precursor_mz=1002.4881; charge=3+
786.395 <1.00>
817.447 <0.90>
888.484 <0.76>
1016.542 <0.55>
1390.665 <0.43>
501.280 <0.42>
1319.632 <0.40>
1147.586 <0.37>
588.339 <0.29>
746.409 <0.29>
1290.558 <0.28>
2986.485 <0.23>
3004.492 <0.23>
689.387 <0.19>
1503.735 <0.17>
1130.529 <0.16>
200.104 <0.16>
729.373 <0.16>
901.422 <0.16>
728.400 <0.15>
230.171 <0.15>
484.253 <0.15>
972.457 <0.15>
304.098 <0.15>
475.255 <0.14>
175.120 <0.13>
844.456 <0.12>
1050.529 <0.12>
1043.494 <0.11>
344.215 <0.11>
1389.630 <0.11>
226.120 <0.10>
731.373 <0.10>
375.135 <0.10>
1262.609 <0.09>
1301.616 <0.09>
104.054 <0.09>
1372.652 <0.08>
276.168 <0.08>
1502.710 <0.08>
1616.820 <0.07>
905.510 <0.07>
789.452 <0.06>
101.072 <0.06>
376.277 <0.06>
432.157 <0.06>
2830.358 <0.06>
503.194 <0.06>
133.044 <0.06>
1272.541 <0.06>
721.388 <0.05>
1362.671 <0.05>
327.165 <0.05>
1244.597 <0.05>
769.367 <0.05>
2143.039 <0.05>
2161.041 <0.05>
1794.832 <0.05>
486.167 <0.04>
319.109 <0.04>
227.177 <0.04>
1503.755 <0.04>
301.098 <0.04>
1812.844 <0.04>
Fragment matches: 101.072 = immonium Q, 104.054 = immonium M, 133.044 = immonium C(cam), 175.120 = y1+, 200.104 = internal AQ, 226.120 = internal PQ, 227.177 = internal IL, 230.171 = cleaved tag, 276.168 = y2+, 301.098 = internal C[Carbamidomethyl]SA-H2O, 304.098 = internal MDG, 319.109 = internal C[Carbamidomethyl]SA, 327.165 = internal PQT, 344.215 = b1+, 375.135 = internal QMD, 432.157 = internal QMDG, 475.255 = b2+, 484.253 = y4-NH3+, 501.280 = y4+, 588.339 = b3+, 689.387 = b4+, 728.400 = b5-H2O+, 729.373 = y6+, 746.409 = b5+, 769.367 = y7-NH3+, 786.395 = y7+, 789.452 = a6+, 817.447 = b6+, 888.484 = b7+, 901.422 = y8+, 972.457 = y9+, 1016.542 = b8+, 1043.494 = y10+, 1130.529 = y11+, 1147.586 = b9+, 1244.597 = b10-H2O+, 1262.609 = b10+, 1272.541 = y12-H2O+, 1290.558 = y12+, 1301.616 = b11-H2O+, 1319.632 = b11+, 1362.671 = a12+, 1372.652 = b12-H2O+, 1389.630 = y13+, 1390.665 = b12+, 1502.710 = y14+, 1503.755 = b13+
Candidates:
* [TMT6plex]-NMITGAAQMDGAILVC[Carbamidomethyl]SAADGPMPQTR 0.99
Mods: a TMT 6/10/11-plex tag on the N-terminus and carbamidomethylation on C16
Formula: C121[13C]4H210N35[15N]O41S4
Calculated mass: 3004.4442 Da
Precursor error: -0.6 ppm
Share of listed intensity explained: 86%
Bonds covered: 24 of 26
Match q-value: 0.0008
From protein: Elongation factor Tu (tuf1, Q0K5Z9)
Residues: 91-117
Observed mass: 3004.442 Da

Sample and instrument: Species sampled: Cupriavidus necator H16. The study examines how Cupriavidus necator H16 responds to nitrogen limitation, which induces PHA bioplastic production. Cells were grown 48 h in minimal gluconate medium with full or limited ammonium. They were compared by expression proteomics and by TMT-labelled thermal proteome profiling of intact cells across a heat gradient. Experimental condition: strain: H16; material: cells. Digestion protease: trypsin. Measured on Q Exactive. The software merged each recognised isotope cluster into one peak at charge 1.